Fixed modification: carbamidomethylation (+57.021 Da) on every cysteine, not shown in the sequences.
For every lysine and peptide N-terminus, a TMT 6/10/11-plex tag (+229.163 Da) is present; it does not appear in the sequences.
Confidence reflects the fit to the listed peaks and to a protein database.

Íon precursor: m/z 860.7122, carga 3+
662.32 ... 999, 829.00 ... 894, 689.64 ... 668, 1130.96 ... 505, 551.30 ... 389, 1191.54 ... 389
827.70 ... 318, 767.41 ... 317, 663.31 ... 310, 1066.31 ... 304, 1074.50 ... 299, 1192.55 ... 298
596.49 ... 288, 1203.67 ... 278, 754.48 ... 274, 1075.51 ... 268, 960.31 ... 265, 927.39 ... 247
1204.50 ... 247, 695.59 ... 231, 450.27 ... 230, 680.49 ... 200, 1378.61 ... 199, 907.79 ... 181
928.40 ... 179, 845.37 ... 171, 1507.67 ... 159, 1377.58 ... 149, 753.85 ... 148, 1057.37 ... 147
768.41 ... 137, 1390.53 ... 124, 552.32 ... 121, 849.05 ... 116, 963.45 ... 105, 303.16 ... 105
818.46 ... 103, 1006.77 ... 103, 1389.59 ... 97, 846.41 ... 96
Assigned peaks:
mz,ion
303.16,y2 +QR
450.27,y3 +F
551.30,y4 +T
767.41,y6 +SE
927.39,y7 +C
1074.50,y8 +F
1389.59,y10 +WE
695.59,y10^2
960.31,y15^2
662.32,b4
963.45,b7 +PGM[Oxidation]
1191.54,b9 +DL
596.49,b9^2
1377.58,b10 +W
689.64,b10^2
753.85,b11^2 +E
827.70,b12^2 +F
907.79,b13^2 +C
1066.31,b16^2 +SET
818.46,b12-H2O^2
1130.96,b17-H2O^2
680.49,y5 or b10-H2O^2
1203.67,b18^2 or y9
552.32,y4 13C
663.31,b4 13C
768.41,y6 13C
928.40,y7 13C
1192.55,b9 13C
Proposed sequence: SDTEPGM[Oxidation]DLWEFCSETFQR, almost certain, 98%
Theoretical neutral mass: 2579.1147 Da; Intensity explained: 74%; Bonds covered: 10 of 18; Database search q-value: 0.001

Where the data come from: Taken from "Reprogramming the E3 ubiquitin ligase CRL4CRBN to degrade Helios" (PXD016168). The sample was obtained from Homo sapiens. Sample details: run type: fraction series; strain: Jurkat; material: cells; health: T-cell acute lymphoblastic leukemia cell line; time: 4 hours; tmt channels: vehicle (DMSO) x3, ALV1 1 µM, ALV2 1 µM; fraction: 3. Proteins were proteolysed with trypsin. MS/MS on Orbitrap Fusion Lumos, fragmentation by CID. Low-resolution MS/MS; allow 0.5 m/z on fragment masses.